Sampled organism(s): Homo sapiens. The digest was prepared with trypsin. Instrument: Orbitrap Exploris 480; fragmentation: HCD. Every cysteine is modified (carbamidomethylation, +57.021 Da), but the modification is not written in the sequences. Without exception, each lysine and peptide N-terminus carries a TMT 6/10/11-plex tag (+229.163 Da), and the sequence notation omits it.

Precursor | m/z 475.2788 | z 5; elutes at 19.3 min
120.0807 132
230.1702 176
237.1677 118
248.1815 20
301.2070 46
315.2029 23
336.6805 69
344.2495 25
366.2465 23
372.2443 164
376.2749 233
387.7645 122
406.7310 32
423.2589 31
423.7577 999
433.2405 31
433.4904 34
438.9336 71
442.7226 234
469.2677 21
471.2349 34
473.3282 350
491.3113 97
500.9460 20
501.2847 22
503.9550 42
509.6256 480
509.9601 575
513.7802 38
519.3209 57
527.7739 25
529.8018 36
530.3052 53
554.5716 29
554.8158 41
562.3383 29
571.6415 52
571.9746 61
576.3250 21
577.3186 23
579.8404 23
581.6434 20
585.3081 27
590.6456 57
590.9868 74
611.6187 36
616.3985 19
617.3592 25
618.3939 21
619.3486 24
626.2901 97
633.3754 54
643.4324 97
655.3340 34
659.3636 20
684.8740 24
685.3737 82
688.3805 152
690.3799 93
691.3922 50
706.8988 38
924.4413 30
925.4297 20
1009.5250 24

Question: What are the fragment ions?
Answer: [(423.7577, "b4^2"), (509.9601, "y11^3 M+1"), (509.6256, "y11^3"), (473.3282, "y2"), (376.2749, "y1"), (230.1702, "tag ion"), (120.0807, "immonium F"), (237.1677, "y2^2"), (643.4324, "y4"), (685.3737, "internal KDPD"), (438.9336, "y9^3"), (706.8988, "y10-NH3^2"), (529.8018, "b6^2"), (577.3186, "b11^3"), (579.8404, "y8^2"), (366.2465, "b3^2")]

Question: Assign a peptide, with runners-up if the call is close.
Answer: SGKDPDRFRPDGLPK
Posterior probability: 99%

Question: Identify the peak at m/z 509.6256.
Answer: m/z 509.6256, ion y11^3, the last 11 residues (PDRFRPDGLPK), charge 3+.

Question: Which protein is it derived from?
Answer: Serum amyloid A-4 protein (SAA4, P35542), residues 114 to 128.

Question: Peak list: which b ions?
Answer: b3, b4, b6 and b11.

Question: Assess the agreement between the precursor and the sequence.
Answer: -0.2 ppm, based on a calculated m/z of 475.2789.